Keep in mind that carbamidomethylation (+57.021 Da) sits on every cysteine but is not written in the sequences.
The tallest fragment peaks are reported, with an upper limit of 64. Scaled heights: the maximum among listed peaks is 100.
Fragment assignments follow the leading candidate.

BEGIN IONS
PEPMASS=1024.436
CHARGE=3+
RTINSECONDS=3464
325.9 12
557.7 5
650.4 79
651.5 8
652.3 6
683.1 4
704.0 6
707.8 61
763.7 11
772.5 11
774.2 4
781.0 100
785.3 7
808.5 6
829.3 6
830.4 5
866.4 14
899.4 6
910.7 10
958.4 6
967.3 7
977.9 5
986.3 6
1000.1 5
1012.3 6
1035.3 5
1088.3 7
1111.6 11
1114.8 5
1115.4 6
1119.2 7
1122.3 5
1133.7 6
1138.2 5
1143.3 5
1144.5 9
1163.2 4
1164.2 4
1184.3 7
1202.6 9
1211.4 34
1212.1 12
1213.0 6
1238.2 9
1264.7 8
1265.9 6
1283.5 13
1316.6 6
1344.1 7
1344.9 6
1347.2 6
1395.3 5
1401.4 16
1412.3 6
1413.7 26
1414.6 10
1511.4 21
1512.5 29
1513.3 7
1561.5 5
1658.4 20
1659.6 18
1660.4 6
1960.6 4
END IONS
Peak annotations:
ion	m/z
y6^2	325.9
y10^2	557.7
y6	650.4
y6 iso1	651.5
y13^2	707.8
y14^2	781.0
b14-H3PO4^2	829.3
y8	866.4
b9	1184.3
b20-H2O^2	1202.6
b20^2	1211.4
y22^2	1264.7
b10	1283.5
y12	1316.6
b23^2	1344.1
y13	1413.7
y13 iso1	1414.6
b12	1511.4
Candidates, best first:
1. KTS[+79.9663]FDQDS[+79.9663]DVDIFPSDFTSEPPALPR | possible, 45%
2. KT[+79.9663]SFDQDS[+79.9663]DVDIFPSDFTSEPPALPR | unlikely, 25%
3. KT[+79.9663]S[+79.9663]FDQDSDVDIFPSDFTSEPPALPR | unlikely, 20%
Protein: DNA topoisomerase 2-beta (Top2b, Q64511)
Protein positions: 1561-1586

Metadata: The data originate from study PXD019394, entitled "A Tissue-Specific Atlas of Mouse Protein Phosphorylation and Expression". Sample species: Mus musculus. Part of a tissue atlas of mouse protein expression and phosphorylation across nine tissues. These runs hold brain protein expression profiled by GeLC-MS, with 12 gel slices, and testis phosphoproteome profiled by SCX fractionation and IMAC enrichment, with 12 fractions each injected twice. The sample: run type: fraction series; material: testis; extract: phosphopeptides, SCX-IMAC enrichment; fraction: 4. Digestion was done with trypsin. Note that the data were acquired on LTQ Orbitrap with CID fragmentation. Fragment tolerance: 0.5 m/z.